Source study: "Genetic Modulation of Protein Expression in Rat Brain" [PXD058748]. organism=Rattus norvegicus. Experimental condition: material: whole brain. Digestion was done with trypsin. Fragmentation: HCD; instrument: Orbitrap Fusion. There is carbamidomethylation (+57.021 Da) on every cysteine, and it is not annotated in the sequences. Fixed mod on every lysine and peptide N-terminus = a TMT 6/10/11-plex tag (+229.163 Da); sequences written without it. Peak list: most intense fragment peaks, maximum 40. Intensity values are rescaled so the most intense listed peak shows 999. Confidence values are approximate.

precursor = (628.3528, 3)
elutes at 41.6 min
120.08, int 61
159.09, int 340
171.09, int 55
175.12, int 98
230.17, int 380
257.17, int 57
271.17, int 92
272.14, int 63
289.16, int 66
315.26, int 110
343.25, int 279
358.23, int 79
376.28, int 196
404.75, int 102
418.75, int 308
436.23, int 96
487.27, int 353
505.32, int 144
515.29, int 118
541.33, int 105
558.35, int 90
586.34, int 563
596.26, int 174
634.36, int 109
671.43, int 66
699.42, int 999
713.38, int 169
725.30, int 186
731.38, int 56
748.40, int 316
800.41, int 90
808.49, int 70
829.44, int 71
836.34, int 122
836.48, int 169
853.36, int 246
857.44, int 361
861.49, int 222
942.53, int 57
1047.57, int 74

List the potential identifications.
1) QEVLHWLNEEK	confident

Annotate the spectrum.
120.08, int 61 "?"
159.09, int 340 "W immonium"
171.09, int 55 "?"
175.12, int 98 "?"
230.17, int 380 "whole tag"
257.17, int 57 "?"
271.17, int 92 "?"
272.14, int 63 "?"
289.16, int 66 "?"
315.26, int 110 "?"
343.25, int 279 "?"
358.23, int 79 "b1"
376.28, int 196 "y1"
404.75, int 102 "?"
418.75, int 308 "b5++"
436.23, int 96 "?"
487.27, int 353 "b2"
505.32, int 144 "y2"
515.29, int 118 "y6-H2O++"
541.33, int 105 "?"
558.35, int 90 "a3"
586.34, int 563 "b3"
596.26, int 174 "?"
634.36, int 109 "y3"
671.43, int 66 "a4"
699.42, int 999 "b4"
713.38, int 169 "?"
725.30, int 186 "?"
731.38, int 56 "y4-NH3"
748.40, int 316 "y4"
800.41, int 90 "?"
808.49, int 70 "a5"
829.44, int 71 "?"
836.34, int 122 "?"
836.48, int 169 "b5"
853.36, int 246 "?"
857.44, int 361 "?"
861.49, int 222 "y5"
942.53, int 57 "?"
1047.57, int 74 "y6"

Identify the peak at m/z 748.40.
For m/z 748.40, the assignment is y4: the last 4 residues (NEEK), charge 1+.